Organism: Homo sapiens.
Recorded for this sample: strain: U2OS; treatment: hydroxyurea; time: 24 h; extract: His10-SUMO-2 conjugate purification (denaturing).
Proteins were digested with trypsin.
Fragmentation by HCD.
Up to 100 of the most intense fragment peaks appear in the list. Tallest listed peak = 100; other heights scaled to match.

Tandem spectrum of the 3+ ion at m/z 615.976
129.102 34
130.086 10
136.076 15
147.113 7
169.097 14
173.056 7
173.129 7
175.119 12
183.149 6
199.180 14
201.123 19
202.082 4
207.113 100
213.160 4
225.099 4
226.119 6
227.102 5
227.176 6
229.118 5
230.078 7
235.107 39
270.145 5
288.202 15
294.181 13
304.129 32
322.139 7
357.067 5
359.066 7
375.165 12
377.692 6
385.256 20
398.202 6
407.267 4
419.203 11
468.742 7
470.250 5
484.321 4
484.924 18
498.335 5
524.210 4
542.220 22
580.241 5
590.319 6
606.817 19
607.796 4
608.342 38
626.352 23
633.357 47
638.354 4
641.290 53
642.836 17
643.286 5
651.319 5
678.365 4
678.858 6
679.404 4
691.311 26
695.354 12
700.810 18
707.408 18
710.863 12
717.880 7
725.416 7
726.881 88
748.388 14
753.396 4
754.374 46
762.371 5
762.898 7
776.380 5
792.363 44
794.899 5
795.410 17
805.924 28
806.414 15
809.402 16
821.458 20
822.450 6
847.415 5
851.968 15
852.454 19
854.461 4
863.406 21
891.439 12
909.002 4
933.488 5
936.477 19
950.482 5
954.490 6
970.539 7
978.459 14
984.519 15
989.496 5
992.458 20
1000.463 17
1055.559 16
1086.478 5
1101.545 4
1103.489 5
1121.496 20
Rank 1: SFSAPATQAYGHEIPLR isolated at M+1 0.80; SFSAPATQ(deam)AYGHEIPLR 0.10
Protein match: Tensin-1 (TNS1, Q9HBL0)
Position in protein: 1150-1166
Taxon: Homo sapiens
Measured neutral mass: 1844.906 Da (M+1 peak)
Ion assignments (top candidate):
immonium Y 136.076
y1 175.119
a2 207.113
b2 235.107
internal PAT 270.145
y2 288.202
b3-H2O 304.129
b3 322.139
b4-H2O 375.165
y3 385.256
internal PATQ 398.202
y4 498.335
y11²⁺ 642.836
y12²⁺ 678.365
y13-H2O²⁺ 717.880
y13²⁺ 726.881
y14-H2O²⁺ 753.396
y15²⁺ 805.924
y7 821.458
y8 984.519
y9 1055.559
Probable second peptide in the scan: EGKPTIVEEDDPELFK, charge 3, m/z 615.98; its peaks: y1 147.113, y2 294.181, y3 407.267, b6 626.352, y5 633.357, b7 725.416, y6 748.388, b8 854.461, y8 992.458, y9 1121.496